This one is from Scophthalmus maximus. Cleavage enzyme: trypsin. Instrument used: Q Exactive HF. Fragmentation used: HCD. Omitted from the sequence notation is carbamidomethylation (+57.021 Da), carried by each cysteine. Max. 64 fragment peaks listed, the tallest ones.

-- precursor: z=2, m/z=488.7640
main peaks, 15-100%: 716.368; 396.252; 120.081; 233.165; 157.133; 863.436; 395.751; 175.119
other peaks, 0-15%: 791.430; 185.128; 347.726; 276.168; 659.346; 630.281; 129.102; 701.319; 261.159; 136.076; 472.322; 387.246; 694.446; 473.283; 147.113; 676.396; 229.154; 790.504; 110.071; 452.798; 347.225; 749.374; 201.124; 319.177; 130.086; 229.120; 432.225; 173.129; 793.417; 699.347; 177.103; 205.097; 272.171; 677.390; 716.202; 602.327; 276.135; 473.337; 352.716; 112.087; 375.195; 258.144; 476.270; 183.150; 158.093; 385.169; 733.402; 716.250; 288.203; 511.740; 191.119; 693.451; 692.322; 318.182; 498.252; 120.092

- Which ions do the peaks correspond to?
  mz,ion
175.119,y1+ +R
288.203,y2+ +L
473.283,y4+ +AN
602.327,y5+ +E
659.346,y6+ +G
716.368,y7+ +G
863.436,y8+ +F
432.225,y8++
261.159,b2+ +LF
318.182,b3+ +G
158.093,y1-NH3+
699.347,y7-NH3+
233.165,a2+
177.103,FG-CO internal
205.097,FG internal
112.087,immonium R-NH3
120.081,immonium F

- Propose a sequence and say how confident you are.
  LFGGEANLR
Match confidence: 0.99